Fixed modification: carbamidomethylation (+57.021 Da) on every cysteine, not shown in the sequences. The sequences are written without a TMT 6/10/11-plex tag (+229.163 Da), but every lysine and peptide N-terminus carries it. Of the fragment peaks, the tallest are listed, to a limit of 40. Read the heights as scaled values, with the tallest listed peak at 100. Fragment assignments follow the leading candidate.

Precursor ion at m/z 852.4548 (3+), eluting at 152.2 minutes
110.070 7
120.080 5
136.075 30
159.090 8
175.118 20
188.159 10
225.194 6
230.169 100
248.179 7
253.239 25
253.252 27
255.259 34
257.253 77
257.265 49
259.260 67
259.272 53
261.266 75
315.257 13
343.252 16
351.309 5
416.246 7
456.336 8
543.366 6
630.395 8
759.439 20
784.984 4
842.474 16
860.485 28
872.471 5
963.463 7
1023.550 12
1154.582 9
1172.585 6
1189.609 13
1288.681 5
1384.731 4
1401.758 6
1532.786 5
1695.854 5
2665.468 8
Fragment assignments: 175.118 = y1 +R | 1189.609 = y7 | 1288.681 = y8 +V | 1401.758 = y9 +L | 1532.786 = y10 +M | 1695.854 = y11 +Y | 343.252 = b1 +L | 456.336 = b2 +L | 543.366 = b3 +S | 630.395 = b4 +S | 759.439 = b5 +E | 860.485 = b6 +T | 1023.550 = b7 +Y | 1154.582 = b8 +M | 872.471 = y5-17 | 1172.585 = y7-17 | 1384.731 = y9-17 | 842.474 = b6-18 | 315.257 = a1 | 136.075 = imm. Y | 159.090 = imm. W | 230.169 = tag ion
Best candidate: LLSSETYMLVNWNKQDR (firm, 99%)
Monoisotopic mass: 2554.3619 Da
Precursor mass error: -7.6 ppm
Explained intensity: 42%
Bond coverage: 11 of 16
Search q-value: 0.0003
Measured neutral mass: 2554.343 Da
Order not fixed by the main ion series: N11-D16

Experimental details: The biological source of the sample is Mytilus galloprovincialis. Sample details: material: oocytes; multiplexed conditions: seawater control, DMSO 1.5 M, ethylene glycol 1.5 M, each cryoprotectant with flash freezing or monitored slow freezing; fraction: 7. The peptides result from digestion with trypsin. Acquired on LTQ Orbitrap Elite.